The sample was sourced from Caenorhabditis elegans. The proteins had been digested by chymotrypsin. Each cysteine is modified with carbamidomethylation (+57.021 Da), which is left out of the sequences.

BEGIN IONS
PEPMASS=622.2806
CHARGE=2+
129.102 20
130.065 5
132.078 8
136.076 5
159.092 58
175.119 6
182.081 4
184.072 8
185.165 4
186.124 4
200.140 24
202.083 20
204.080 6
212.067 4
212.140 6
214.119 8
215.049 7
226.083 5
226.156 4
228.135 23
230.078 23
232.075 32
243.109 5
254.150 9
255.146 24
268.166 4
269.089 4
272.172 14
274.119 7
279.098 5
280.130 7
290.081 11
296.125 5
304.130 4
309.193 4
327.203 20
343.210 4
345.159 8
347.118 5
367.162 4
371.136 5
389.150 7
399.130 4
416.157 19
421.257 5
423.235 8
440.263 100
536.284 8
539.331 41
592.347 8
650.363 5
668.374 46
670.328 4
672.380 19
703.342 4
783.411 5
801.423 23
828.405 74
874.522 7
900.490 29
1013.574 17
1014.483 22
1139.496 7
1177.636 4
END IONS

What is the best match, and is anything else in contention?
NDWCEVPAPR (99%)

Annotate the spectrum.
440.26	y4
828.41	y7
159.09	immonium W
668.37	y6
539.33	y5
255.15	y2-17
230.08	b2
1014.48	y8
202.08	a2
416.16	b3
272.17	y2
290.08	CE internal
423.24	y4-17
389.15	CEV internal
175.12	y1
347.12	WC internal
650.36	y6-18
399.13	b3-17
343.21	y3
268.17	VPA internal
212.07	b2-18

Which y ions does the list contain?
y1, y2, y3, y4, y5, y6, y7 and y8.

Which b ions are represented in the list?
b2 and b3.